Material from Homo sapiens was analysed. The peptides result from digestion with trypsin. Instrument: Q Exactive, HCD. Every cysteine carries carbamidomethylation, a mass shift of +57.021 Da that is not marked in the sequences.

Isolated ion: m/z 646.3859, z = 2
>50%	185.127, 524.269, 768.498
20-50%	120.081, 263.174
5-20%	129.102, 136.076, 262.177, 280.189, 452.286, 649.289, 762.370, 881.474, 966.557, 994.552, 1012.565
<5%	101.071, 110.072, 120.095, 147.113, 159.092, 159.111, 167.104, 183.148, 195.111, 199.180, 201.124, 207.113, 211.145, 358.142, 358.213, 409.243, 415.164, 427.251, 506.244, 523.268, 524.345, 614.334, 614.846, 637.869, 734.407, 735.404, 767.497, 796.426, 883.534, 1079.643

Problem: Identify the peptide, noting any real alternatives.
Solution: IR(+10)EDPLFIIR(+10)
Estimated probability: 99%

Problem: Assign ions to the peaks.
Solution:
120.081  imm. F
183.148  PL-CO internal
185.127  y1
211.145  PL internal
263.174  b2-NH3
358.213  PLF internal
409.243  b3
524.269  b4
637.869  p-NH3++
734.407  b6
768.498  y6
881.474  b7
883.534  y7
966.557  a8
994.552  b8
1012.565  y8

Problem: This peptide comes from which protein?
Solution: Pre-mRNA-splicing factor CWC25 homolog (CWC25, Q9NXE8), residues 134 to 143.

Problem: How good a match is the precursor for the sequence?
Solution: Since the calculated m/z is 646.3854, the error works out to +0.7 ppm.

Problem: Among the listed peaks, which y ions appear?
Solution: y1, y6, y7 and y8.

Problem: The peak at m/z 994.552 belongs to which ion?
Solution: m/z: 994.552 | Ion: b8 | Description: the first 8 residues (IREDPLFI), charge 1+